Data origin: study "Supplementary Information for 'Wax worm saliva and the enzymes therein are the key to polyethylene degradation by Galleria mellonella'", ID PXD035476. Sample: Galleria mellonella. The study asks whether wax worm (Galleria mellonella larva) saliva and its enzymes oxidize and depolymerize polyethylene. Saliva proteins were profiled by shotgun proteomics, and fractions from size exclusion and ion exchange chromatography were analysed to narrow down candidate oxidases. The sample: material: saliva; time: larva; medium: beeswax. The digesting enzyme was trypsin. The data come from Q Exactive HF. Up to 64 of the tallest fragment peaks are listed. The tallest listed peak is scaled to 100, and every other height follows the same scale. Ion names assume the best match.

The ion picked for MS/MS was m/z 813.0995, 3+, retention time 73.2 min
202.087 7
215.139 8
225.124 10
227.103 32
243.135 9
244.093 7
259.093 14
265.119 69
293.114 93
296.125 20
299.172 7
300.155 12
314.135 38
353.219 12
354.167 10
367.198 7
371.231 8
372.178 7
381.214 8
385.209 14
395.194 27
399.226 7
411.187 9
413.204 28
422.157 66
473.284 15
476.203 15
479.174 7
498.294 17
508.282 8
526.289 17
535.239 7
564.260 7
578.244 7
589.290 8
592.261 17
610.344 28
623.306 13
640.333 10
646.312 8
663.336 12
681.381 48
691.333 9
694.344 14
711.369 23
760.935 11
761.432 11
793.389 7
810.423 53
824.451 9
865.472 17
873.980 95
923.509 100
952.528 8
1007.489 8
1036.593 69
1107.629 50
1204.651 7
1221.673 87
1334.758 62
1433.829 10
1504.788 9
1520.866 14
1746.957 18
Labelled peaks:
473.284,y4
610.344,y5
681.381,y6
810.423,y7
923.509,y8
1036.593,y9
1107.629,y10
1221.673,y11
1334.758,y12
1433.829,y13
1520.866,y14
760.935,y14^2
1746.957,y16
873.980,y16^2
293.114,b2
422.157,b3
535.239,b4
592.261,b5
691.333,b6
1204.651,y11-17
865.472,y16-17^2
265.119,a2
663.336,a6
215.139,EL-28 internal
225.124,EL-18 internal
227.103,PE internal
243.135,EL internal
259.093,EE internal
296.125,PES-18 internal
299.172,LNA internal
300.155,ELG internal
314.135,PES internal
354.167,EEL-18 internal
372.178,EEL internal
399.226,ELGV internal
413.204,VPES internal
526.289,PESVL internal
640.333,PESVLN internal
761.432,y14^2 iso1
Proposed peptide: YEELGVPESVLNAILEAHNAIR
Assignment confidence: 0.99
Modified residues: none; Calculated monoisotopic mass: 2436.2649 Da; Error: +4.8 ppm; Matched intensity: 82%; Bonds covered: 16 of 21; Precursor neutral mass: 2436.277 Da